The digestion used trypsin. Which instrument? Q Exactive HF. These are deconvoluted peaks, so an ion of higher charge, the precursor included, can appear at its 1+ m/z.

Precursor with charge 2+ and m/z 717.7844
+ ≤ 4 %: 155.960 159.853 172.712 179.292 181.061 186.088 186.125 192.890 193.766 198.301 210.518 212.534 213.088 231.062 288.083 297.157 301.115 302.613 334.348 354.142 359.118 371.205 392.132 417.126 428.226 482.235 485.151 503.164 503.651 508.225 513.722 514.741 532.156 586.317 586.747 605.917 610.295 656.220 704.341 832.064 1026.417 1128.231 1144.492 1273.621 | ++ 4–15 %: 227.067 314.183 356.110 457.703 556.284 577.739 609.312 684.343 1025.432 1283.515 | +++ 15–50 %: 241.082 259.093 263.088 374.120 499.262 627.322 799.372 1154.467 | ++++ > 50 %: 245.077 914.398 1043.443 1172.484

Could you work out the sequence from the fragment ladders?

For precursor m/z 717.7844 and charge 2+: neutral mass 1433.554 Da.

b ions, from the N-terminus, starting at a proton (1.007):
b2 186.125: +185.118 = a mass that would fit G + K
b3 314.183: +128.058 = Q
b4 371.205: +57.022 = G
b5 428.226: +57.021 = G
b6 499.262: +71.036 = A
b7 556.284: +57.022 = G
b8 627.322: +71.038 = A
b9 684.343: +57.021 = G
b10 799.372: +115.029 = D
b11 914.398: +115.026 = D
b12 1043.443: +129.045 = E
b13 1172.484: +129.041 = E
From: last b ion; to: whole peptide (MH+ - H2O); difference: 244.07 = a mass that would fit D + E

These steps get as far as (185.118 Da)QGGAGAGDDEE(244.07 Da), leaving the gaps open.

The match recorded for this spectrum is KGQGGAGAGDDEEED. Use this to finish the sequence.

185.118: KG, 185.116 by calculation
244.07: ED, 244.070 by calculation
Total: 1433.554 Da calculated, 1433.554 Da from the precursor.

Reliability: almost certain
Marked peaks:
* 186.088 = int. GQ
* 186.125 = b2
* 231.062 = int. DD
* 241.082 = int. EE-H2O
* 245.077 = y2-H2O
* 259.093 = int. EE
* 263.088 = y2
* 288.083 = int. GDD
* 297.157 = b3-NH3
* 301.115 = int. GAGD
* 314.183 = b3
* 359.118 = int. AGDD
* 371.205 = b4
* 374.120 = y3-H2O
* 392.132 = y3
* 417.126 = int. GDDE
* 428.226 = b5
* 457.703 = b11²⁺
* 482.235 = b6-NH3
* 499.262 = b6
* 503.164 = y4-H2O
* 556.284 = b7
* 577.739 = b13-H2O²⁺
* 586.747 = b13²⁺
* 609.312 = b8-H2O
* 610.295 = b8-NH3
* 627.322 = b8
* 684.343 = b9
* 799.372 = b10
* 914.398 = b11
* 1025.432 = b12-H2O
* 1026.417 = b12-NH3
* 1043.443 = b12
* 1144.492 = a13
* 1154.467 = b13-H2O
* 1172.484 = b13
* 1283.515 = b14-H2O